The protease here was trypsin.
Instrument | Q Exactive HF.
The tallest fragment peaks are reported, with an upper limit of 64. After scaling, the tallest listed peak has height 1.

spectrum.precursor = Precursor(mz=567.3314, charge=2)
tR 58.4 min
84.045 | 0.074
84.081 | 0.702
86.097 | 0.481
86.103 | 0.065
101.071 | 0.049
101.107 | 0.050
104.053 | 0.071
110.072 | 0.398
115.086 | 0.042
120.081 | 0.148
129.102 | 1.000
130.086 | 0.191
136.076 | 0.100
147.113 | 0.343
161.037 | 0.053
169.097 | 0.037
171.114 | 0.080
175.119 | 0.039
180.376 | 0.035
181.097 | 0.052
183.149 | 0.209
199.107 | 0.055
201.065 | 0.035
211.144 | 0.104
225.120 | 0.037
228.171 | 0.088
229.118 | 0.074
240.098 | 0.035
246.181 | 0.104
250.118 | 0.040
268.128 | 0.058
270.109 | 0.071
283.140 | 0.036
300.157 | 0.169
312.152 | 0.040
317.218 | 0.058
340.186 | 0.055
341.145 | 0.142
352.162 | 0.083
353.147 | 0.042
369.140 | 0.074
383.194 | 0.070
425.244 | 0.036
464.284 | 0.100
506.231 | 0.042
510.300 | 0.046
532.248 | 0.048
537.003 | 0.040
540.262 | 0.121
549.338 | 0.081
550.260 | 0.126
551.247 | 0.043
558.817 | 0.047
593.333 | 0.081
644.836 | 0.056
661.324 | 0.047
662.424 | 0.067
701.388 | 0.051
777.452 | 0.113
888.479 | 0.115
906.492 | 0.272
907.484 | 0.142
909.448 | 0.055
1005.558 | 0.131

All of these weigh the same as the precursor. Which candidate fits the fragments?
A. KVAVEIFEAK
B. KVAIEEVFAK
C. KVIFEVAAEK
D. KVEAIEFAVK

Best fit: D
Count of matched b and y ions: 4 for A, 6 for B, 4 for C and 10 for D.

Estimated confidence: 0.99
Labelled peaks: 147.113 is y1+, 246.181 is y2+, 317.218 is y3+, 464.284 is y4+, 593.333 is y5+, 777.452 is y7+, 906.492 is y8+, 1005.558 is y9+, 228.171 is b2+, 888.479 is b8+, 129.102 is y1-H2O+, 130.086 is y1-NH3+, 211.144 is b2-NH3+, 340.186 is b3-NH3+, 101.107 is a1+, 558.817 is prec-NH3++, 300.157 is internal VEA, 84.045 is imm. E-H2O, 84.081 is imm. K-NH3, 86.097 is imm. L/I, 120.081 is imm. F